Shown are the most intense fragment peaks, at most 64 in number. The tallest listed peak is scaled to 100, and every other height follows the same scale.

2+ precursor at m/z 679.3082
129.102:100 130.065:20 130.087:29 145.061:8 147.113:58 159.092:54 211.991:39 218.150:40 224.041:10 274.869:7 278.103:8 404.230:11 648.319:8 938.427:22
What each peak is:
147.113,y1+ +K
218.150,y2+ +A
404.230,y3+ +W
938.427,y7+
145.061,b2+ +SG
129.102,y1-H2O+
130.087,y1-NH3+
159.092,immonium W
Best match: SGM[Oxidation]KEEFEWAK - 99%
Elemental formula: C60H88N14O20S; Monoisotopic mass: 1356.6020 Da; Mass error: -0.1 ppm; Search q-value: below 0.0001; Protein: Agmatinase (speB, P70999); Location: 174-184; Species: Bacillus subtilis; Neutral mass: 1356.602 Da

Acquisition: Sample: Bacillus subtilis subsp. subtilis str. 168. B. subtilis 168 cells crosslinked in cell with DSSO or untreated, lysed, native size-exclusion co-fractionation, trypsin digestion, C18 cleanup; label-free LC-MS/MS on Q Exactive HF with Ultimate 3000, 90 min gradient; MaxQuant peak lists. Sample conditions: strain: 168. enzyme=trypsin.